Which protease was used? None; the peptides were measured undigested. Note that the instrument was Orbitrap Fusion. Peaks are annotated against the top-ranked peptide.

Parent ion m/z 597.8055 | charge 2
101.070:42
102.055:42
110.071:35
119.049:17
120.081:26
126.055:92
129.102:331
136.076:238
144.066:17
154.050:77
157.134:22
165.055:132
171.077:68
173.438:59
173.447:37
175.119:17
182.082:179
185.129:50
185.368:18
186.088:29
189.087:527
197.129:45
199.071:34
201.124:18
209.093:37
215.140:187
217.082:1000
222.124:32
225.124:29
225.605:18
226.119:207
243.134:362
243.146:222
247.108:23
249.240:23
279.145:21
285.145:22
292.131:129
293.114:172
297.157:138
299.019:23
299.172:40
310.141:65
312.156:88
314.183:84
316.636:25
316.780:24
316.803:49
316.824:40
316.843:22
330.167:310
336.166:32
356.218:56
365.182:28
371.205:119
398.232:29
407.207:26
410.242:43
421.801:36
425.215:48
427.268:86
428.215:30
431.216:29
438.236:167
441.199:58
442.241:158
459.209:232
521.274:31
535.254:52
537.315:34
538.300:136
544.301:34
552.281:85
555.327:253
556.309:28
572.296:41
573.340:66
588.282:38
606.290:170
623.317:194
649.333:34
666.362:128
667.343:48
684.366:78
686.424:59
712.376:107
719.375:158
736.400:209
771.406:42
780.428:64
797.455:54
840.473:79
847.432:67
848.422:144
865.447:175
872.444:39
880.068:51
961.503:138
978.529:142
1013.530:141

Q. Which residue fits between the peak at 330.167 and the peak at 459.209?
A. The separation is 129.042, consistent with glutamate (E) at residue mass 129.043.

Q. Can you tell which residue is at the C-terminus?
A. Y, that is, tyrosine.

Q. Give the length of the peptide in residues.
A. Number of residues: 10.

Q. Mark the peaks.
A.
* 217.082 = b2
* 189.087 = a2
* 243.134 = internal EL
* 330.167 = b3
* 136.076 = immonium Y
* 459.209 = b4
* 243.146 = internal NK
* 736.400 = y6
* 623.317 = y5
* 215.140 = internal EL-CO
* 182.082 = y1
* 865.447 = y7
* 293.114 = y2-NH3
* 606.290 = y5-NH3
* 438.236 = y3
* 442.241 = internal ANKQ
* 719.375 = y6-NH3
* 848.422 = y7-NH3
* 978.529 = y8
* 1013.530 = b9
* 961.503 = y8-NH3
* 292.131 = y2-H2O
* 371.205 = internal NKQ
* 427.268 = internal LANK
* 552.281 = y4
* 314.183 = internal ANK
* 847.432 = y7-H2O
* 310.141 = y2
* 441.199 = b4-H2O
* 356.218 = internal LEL
* 535.254 = y4-NH3
* 185.129 = internal LA
* 102.055 = immonium E
* 101.070 = immonium Q
* 572.296 = b5
* 299.172 = internal LAN
* 199.071 = b2-H2O
* 544.301 = a5
* 428.215 = internal ELAN
* 186.088 = internal AN
* 225.124 = internal EL-H2O
* 431.216 = a4
* 157.134 = internal LA-CO

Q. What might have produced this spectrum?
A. SELELANKQY - 99%